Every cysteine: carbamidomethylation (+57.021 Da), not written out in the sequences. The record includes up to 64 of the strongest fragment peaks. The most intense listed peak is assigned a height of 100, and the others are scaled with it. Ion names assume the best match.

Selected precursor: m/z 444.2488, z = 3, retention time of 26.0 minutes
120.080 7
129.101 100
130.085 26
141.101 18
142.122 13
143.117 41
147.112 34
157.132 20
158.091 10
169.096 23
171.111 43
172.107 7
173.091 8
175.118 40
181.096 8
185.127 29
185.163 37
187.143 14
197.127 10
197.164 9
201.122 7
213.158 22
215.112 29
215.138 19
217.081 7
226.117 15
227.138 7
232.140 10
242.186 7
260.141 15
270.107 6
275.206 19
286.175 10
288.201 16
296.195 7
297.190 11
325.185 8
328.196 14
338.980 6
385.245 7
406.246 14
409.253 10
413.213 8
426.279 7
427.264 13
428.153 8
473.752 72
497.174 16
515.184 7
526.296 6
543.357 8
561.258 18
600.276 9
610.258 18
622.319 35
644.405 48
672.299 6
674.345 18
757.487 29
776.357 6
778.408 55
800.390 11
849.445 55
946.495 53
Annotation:
  147.112 y1 +K
  275.206 y2 +K
  406.246 y3 +M
  622.319 y5 +SE
  778.408 y7 +GV
  849.445 y8 +A
  946.495 y9 +P
  473.752 y9 2+
  171.111 b2 +VA
  385.245 b4 +LT
  129.101 y1-H2O
  130.085 y1-NH3
  143.117 a2
  226.117 int. PAG
  286.175 int. ALT
  325.185 int. PAGV
Sequence: VALTPAGVSEMKK
Match confidence: almost certain, 99%
Close rivals: none close
Molecular formula: C58H103N15O18S
Precursor error: -6.0 ppm
Explained intensity: 46%
Cleavages seen: 8 of 12
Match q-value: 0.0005
Source protein: Alanine dehydrogenase (Fjoh_0022, A5FP13)
Location: 16-28
Observed mass: 1329.725 Da
Order not fixed by the main ion series: V1-A2, L3-T4, G7-V8, S9-E10

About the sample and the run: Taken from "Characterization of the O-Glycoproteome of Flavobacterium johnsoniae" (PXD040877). Species of origin: Flavobacterium johnsoniae UW101. Sample conditions: strain: UW101; material: soluble fraction; extract: SDS-PAGE gel bands, trypsin digest. Digestion enzyme: trypsin. The measurements were made on Orbitrap Fusion Lumos.